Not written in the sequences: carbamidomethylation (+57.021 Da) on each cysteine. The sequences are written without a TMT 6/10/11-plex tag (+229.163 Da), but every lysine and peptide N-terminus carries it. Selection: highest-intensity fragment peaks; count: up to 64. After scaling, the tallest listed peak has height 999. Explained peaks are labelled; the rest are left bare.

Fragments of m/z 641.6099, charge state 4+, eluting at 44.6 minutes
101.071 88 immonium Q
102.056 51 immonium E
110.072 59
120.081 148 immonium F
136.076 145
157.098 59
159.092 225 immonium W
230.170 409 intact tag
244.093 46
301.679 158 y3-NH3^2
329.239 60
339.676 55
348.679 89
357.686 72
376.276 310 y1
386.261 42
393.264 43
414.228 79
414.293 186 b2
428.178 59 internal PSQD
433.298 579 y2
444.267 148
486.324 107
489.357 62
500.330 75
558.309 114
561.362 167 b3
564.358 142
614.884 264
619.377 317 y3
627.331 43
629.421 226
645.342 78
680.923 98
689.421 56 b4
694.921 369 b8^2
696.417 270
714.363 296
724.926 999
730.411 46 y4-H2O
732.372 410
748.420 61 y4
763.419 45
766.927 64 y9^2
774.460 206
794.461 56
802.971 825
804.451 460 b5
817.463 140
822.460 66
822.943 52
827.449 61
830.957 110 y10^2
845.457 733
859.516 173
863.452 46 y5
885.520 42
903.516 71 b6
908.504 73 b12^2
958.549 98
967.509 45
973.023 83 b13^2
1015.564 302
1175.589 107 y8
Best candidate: ALFQDVQKPSQDEWGK (prob. 99%)
PTMs: only the fixed ones | Formula: C108[13C]12H186N25[15N]3O33 | Precursor mass error: +2.1 ppm | Explained intensity: 38% | Measured neutral mass: 2562.410 Da | Residues whose order the peaks leave open: A1-L2, P9-Q11

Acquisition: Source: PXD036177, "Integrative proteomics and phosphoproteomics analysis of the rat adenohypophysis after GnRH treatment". Sampled organism(s): Rattus norvegicus. Sample details: material: adenohypophysis; multiplexed conditions: negative control and GnRH (gonadorelin) treated. The protease used was trypsin. Fragmentation by HCD; spectra measured on Q Exactive HF.